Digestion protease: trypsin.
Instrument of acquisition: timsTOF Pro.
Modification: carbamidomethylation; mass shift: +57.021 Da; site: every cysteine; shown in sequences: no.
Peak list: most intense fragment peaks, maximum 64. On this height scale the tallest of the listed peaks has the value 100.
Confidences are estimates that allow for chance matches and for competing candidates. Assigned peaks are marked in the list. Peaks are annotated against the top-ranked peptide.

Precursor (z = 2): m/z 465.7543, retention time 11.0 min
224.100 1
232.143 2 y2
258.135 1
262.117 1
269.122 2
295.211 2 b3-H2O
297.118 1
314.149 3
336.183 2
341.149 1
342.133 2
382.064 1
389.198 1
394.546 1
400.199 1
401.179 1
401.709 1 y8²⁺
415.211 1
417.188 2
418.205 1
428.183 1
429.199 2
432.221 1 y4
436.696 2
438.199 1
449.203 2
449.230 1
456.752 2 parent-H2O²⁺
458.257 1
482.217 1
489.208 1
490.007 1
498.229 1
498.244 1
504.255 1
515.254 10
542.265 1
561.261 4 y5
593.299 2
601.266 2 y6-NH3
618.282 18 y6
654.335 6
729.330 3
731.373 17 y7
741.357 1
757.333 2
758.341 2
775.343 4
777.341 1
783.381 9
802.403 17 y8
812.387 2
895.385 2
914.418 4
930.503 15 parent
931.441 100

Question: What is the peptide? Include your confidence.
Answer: KAIGEAEGR
Certainty: high
Alternatives: none in contention

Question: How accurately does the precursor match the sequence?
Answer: The expected m/z is 465.7538, making the error +1.1 ppm.

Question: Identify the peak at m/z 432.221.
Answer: The peak at m/z 432.221 is y4: the last 4 residues (AEGR), charge 1+.

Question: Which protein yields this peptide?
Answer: HesB protein family (CCNA_02088, A0A0H3C9R3), residues 17 to 25.

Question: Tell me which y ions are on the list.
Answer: y2, y4, y5, y6, y7 and y8.